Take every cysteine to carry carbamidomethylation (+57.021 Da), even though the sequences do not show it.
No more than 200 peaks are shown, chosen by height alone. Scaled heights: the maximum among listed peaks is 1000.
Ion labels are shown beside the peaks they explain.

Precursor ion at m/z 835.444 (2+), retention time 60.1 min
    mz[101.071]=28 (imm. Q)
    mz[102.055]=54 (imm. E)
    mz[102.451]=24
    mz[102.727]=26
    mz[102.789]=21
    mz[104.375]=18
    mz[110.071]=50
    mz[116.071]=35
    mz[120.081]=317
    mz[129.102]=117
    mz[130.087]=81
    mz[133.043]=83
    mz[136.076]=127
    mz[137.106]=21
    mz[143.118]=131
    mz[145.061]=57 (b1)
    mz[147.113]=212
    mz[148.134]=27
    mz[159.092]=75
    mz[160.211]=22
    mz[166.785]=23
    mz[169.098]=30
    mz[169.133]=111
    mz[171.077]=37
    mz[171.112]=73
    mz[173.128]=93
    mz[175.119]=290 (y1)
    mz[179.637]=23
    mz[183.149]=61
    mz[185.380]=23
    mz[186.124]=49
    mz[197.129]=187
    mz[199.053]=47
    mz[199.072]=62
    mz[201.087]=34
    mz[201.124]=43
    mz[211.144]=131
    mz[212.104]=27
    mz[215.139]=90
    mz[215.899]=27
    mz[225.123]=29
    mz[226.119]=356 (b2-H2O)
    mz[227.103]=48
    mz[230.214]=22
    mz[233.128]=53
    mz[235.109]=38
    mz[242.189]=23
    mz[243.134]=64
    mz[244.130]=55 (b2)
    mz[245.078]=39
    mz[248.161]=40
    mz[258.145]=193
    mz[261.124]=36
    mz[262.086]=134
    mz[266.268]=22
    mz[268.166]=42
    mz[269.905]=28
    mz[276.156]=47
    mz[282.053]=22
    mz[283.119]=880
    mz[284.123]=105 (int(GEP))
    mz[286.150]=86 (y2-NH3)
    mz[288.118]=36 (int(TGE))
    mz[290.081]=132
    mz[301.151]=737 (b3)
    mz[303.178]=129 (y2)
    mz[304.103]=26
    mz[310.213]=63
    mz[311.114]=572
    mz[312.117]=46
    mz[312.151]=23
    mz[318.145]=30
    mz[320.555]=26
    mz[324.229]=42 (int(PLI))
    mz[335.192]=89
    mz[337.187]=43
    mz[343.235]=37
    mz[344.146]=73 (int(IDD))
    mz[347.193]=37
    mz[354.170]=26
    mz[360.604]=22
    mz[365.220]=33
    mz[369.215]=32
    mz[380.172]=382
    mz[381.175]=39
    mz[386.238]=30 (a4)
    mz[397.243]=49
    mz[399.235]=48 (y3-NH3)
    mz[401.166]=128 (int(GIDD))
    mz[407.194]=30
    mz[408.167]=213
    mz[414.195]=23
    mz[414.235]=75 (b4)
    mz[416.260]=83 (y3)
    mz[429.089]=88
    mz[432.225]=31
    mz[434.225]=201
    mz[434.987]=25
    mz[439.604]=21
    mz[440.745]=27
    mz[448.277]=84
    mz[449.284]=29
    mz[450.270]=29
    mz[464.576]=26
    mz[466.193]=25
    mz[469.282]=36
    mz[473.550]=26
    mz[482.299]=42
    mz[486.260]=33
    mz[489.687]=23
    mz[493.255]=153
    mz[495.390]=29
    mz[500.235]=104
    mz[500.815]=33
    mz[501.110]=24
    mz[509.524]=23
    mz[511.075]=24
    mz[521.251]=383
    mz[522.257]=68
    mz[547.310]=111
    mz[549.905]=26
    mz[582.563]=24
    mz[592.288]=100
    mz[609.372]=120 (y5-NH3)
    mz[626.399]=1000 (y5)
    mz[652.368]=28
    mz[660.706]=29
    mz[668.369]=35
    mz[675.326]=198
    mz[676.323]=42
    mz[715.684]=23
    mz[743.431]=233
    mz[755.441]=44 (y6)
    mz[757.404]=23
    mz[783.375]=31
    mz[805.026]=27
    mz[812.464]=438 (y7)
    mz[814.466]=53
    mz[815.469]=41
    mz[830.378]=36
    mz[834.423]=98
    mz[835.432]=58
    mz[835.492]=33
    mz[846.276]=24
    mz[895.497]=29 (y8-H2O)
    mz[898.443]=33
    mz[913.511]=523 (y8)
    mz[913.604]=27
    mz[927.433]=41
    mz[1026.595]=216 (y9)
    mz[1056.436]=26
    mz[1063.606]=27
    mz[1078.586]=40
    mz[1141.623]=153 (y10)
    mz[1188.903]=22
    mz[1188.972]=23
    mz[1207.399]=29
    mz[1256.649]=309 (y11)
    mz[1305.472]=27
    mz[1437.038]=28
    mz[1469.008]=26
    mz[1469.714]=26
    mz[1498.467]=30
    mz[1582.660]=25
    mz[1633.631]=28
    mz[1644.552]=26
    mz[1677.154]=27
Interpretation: [Carbamyl]-TVGIDDLTGEPLIQR
Chance of being right: 99%
Mods: carbamylation on the N-terminus
Formula: C71H120N20O26
Calculated monoisotopic mass: 1668.8683 Da
From protein: GTP:AMP phosphotransferase AK3, mitochondrial (AK3, Q9UIJ7)
Protein positions: 147-161
Neutral mass: 1668.873 Da

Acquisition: The specimen is from Homo sapiens. Sample details: clinical group: histologically normal; time: adult; material: CD4+ T cells; extract: basic reversed-phase peptide fractionation; method: basic reversed-phase fractionation, LTQ Orbitrap Velos; fraction: 04. enzyme=trypsin. Fragmentation was done with HCD.